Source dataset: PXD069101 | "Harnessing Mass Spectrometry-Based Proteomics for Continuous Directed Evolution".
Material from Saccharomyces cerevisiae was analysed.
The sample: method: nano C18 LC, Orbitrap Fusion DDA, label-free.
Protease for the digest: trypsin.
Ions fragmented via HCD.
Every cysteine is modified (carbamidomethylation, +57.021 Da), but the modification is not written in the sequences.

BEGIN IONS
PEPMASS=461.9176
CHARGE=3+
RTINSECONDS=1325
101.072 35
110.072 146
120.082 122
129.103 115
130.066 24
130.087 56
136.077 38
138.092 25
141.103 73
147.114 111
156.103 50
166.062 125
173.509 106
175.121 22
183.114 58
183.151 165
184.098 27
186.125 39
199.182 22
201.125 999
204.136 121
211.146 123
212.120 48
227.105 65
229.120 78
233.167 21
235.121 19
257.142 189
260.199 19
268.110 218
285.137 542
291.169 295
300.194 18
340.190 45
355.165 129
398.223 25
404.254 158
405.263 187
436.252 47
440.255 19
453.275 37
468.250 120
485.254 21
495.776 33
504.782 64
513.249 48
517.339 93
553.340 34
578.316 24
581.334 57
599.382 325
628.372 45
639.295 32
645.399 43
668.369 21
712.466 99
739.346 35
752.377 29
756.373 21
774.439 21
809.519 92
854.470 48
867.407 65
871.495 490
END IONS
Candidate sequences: {"DLFHPEQLISGK": "99%"}
Monoisotopic mass: 1382.7194 Da | Precursor error: +8.3 ppm | Intensity explained: 68% | Cleavages seen: 10 of 11 | From protein: Tubulin alpha-1 chain (TUB1, P09733) | Organism: Saccharomyces cerevisiae | Observed mass: 1382.731 Da | Order not shown by the fragments: D1-L2
Fragment assignments:
101.072	Imm-Q
110.072	Imm-H
120.082	Imm-F
129.103	y1-H2O
130.087	y1-NH3
147.114	y1
186.125	y2-H2O
201.125	a2
204.136	y2
227.105	internal PE
229.120	b2
235.121	internal HP
257.142	internal FH-CO
285.137	internal FH
291.169	y3
355.165	internal PEQ
398.223	internal LFH
404.254	y4
436.252	y8++
468.250	internal PEQL
485.254	a4
495.776	y9-H2O++
504.782	y9++
513.249	b4
517.339	y5
578.316	y10++
581.334	internal PEQLI
628.372	y6-NH3
645.399	y6
668.369	internal PEQLIS
739.346	b6
774.439	y7
854.470	y8-NH3
867.407	b7
871.495	y8